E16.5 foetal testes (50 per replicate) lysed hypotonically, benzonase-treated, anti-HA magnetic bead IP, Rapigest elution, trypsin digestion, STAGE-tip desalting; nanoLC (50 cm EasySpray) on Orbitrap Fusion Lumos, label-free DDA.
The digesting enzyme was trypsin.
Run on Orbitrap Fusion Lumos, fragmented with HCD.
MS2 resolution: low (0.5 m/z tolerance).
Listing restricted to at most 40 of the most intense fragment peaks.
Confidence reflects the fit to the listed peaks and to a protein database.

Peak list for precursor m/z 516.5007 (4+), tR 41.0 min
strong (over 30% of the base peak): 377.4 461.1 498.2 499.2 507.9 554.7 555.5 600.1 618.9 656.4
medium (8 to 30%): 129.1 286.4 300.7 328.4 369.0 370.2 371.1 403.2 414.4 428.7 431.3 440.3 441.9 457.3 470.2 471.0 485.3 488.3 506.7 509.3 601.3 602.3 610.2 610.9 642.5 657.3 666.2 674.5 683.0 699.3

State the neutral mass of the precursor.
Computed: 2061.974 Da. Method: (m/z − 1.00728) × 4.

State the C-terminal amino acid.
Arginine (R)

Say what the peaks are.
* 129.1 = a1
* 300.7 = b5++ or y5++
* 414.4 = b7++
* 440.3 = b4
* 441.9 = y8++
* 485.3 = y4
* 554.7 = y10++
* 600.1 = y5 or b5
* 618.9 = y11++
* 683.0 = y12++
* 699.3 = b6

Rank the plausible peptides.
REPGC(+57.02)VQQPEQPGDRGPR 0.99